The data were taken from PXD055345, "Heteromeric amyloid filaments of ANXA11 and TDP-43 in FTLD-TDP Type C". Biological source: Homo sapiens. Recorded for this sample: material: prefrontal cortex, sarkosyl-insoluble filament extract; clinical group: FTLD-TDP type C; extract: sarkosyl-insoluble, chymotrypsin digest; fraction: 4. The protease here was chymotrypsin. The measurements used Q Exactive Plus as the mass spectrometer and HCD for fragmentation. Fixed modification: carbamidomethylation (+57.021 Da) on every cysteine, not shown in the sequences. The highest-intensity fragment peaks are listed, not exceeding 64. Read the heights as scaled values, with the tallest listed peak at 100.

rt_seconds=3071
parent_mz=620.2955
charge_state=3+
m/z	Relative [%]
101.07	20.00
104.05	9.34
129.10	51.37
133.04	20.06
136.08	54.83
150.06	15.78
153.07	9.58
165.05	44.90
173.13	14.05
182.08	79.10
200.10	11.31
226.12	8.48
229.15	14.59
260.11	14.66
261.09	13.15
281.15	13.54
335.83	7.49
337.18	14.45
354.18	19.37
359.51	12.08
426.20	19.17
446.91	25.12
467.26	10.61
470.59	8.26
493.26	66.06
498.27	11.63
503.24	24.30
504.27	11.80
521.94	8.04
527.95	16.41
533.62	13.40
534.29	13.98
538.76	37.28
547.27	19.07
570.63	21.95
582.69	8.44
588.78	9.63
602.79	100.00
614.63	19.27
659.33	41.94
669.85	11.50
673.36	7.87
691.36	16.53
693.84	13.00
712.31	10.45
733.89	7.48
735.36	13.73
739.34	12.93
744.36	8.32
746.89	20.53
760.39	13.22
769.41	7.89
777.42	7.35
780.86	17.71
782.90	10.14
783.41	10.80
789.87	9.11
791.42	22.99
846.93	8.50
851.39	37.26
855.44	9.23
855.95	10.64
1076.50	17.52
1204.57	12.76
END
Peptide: RHAQPTCPGAQLCTVY
Match probability: 99%
Modifications: only the fixed ones; Elemental formula: C78H123N25O24S2; Monoisotopic mass: 1857.8614 Da; Matched intensity: 54%; Backbone bonds with an ion: 10 of 15; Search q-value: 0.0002; Protein: Fatty acid synthase (FASN, P49327); Organism: Homo sapiens
Fragment matches: 182.08 y1+, 281.15 y2+, 493.26 b4+, 691.36 b6+, 851.39 b7+, 426.20 b7++, 503.24 b9++, 1076.50 b10+, 538.76 b10++, 1204.57 b11+, 602.79 b11++, 659.33 b12++, 739.34 b13++, 789.87 b14++, 673.36 b6-H2O+, 337.18 b6-H2O++, 780.86 b14-H2O++, 200.10 int AQ, 226.12 int QP, 354.18 int PGAQ, 467.26 int PGAQL, 101.07 Q immonium, 133.04 C(cam) immonium, 136.08 Y immonium